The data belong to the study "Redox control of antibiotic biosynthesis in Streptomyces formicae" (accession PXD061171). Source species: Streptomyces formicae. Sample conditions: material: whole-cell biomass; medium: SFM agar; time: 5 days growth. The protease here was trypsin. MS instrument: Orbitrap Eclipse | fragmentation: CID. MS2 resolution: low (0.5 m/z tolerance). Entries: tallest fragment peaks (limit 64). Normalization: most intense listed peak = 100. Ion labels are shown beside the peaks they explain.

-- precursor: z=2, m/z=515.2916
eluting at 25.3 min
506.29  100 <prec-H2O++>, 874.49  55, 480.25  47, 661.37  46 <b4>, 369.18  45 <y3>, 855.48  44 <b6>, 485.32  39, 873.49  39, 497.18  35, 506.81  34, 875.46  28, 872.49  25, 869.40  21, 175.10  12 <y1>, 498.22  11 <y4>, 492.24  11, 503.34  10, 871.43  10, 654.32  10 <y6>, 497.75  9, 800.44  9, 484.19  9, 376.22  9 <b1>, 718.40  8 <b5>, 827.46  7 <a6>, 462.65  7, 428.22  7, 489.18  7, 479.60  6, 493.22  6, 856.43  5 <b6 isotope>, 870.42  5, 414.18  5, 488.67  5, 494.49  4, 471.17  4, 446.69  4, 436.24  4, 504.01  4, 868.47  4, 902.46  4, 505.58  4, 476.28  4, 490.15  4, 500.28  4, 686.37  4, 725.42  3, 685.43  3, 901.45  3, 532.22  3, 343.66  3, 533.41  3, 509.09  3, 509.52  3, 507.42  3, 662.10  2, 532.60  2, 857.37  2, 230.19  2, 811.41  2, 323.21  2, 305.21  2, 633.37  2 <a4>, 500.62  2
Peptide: [+304.2071]-AGVEGHR, fairly confident
Mods: a TMTpro tag on the N-terminus; Formula: C37[13C]7H73N13[15N]2O13; Theoretical neutral mass: 1028.5688 Da; Precursor mass error: -0.1 ppm; Matched intensity: 36%; Bonds covered: 5 of 6; Precursor neutral mass: 1028.569 Da